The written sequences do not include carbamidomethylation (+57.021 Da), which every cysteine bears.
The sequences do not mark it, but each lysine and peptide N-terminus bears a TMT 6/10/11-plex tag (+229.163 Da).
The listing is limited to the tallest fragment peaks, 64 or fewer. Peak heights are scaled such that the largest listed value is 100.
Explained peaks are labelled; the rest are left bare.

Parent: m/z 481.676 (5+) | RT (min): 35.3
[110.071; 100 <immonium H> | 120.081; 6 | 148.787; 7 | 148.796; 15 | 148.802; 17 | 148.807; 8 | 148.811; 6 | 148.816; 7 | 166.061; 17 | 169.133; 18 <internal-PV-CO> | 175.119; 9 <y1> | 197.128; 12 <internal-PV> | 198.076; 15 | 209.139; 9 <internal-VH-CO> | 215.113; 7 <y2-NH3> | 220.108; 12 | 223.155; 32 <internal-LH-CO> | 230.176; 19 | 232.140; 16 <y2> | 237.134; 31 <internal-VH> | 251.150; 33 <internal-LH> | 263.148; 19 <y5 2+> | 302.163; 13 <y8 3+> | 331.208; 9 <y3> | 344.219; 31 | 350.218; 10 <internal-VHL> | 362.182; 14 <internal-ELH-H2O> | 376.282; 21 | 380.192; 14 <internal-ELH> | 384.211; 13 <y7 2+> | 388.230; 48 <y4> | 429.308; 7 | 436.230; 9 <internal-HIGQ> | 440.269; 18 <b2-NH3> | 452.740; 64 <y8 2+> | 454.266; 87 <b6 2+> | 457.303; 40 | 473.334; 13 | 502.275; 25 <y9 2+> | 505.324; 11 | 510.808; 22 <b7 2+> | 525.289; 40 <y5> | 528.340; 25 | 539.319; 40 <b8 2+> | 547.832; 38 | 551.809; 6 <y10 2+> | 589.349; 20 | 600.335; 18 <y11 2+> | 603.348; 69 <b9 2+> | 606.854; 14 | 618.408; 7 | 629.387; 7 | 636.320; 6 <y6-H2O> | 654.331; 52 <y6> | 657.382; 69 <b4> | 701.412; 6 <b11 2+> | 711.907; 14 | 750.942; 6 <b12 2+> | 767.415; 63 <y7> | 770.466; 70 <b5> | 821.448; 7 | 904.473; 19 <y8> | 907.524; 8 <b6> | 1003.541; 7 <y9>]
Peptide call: NLAELHIGQPVVHLEHGVGR, firm, 99%
Chemical formula: C104[13C]4H175N32[15N]O29 | Theoretical neutral mass: 2403.3338 Da | Bond coverage: 16 of 19 | Taxon: Escherichia coli | Neutral mass: 2403.344 Da | Residues the ladder does not order: N1-E4

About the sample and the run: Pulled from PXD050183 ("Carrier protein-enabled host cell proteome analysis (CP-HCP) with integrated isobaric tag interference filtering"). Organism(s): Escherichia coli. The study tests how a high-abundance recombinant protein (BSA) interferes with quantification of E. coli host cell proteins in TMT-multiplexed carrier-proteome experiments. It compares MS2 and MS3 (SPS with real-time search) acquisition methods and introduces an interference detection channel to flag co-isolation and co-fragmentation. Experimental condition: strain: DH5-alpha; material: cell lysate digest; medium: LB broth. Proteolytic enzyme: trypsin. Measured on Orbitrap Fusion (HCD).